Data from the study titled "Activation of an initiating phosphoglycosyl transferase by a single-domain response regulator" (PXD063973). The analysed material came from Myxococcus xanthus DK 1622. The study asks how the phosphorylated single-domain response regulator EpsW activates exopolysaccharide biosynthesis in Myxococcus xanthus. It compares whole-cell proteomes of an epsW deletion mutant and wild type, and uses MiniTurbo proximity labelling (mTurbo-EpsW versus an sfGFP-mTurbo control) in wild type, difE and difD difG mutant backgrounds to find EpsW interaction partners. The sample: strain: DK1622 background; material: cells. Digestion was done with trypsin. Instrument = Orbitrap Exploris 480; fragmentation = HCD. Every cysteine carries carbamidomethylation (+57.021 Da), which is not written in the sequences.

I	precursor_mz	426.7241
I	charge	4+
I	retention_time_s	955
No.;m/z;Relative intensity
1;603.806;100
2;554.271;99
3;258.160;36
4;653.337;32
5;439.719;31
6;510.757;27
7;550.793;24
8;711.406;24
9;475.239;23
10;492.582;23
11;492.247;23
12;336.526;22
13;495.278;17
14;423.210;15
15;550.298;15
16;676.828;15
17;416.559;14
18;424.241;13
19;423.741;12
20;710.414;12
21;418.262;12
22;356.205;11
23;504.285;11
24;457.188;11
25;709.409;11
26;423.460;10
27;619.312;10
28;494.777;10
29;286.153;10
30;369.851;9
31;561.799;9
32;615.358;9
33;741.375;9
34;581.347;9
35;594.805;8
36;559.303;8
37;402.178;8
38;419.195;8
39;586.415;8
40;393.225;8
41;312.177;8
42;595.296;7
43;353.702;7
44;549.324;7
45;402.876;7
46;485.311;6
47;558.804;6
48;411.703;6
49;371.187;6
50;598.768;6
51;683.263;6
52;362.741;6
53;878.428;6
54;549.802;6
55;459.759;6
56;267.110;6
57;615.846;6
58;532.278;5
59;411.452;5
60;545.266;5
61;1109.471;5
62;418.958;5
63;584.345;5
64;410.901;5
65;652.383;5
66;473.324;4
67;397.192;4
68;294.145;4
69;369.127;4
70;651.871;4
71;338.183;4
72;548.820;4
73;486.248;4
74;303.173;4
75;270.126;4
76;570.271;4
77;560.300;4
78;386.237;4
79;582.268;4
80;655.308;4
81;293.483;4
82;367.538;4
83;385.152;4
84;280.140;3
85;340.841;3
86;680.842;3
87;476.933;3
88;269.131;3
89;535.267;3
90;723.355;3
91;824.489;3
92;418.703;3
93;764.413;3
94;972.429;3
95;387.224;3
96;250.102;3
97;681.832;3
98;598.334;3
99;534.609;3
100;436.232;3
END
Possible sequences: {"QMGSALQAAHGAGVIHR": "strong"}
Modified residues: none | Chemical formula: C71H118N26O21S | Mass error: -0.7 ppm | Cleavages seen: 8 of 16 | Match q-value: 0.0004 | From protein: Serine/threonine protein kinase (MXAN_6183, Q1CZ59) | Species: Myxococcus xanthus
Peak assignments:
312.18: y2
423.74: y8²⁺
424.24: y8²⁺ M+1
457.19: b5-H2O
494.78: y10²⁺
550.30: y11-NH3²⁺
558.80: y11²⁺
559.30: y11²⁺ M+1
570.27: b6-H2O
581.35: y5
582.27: b13-NH3²⁺
615.36: y12²⁺
652.38: y6
709.41: y7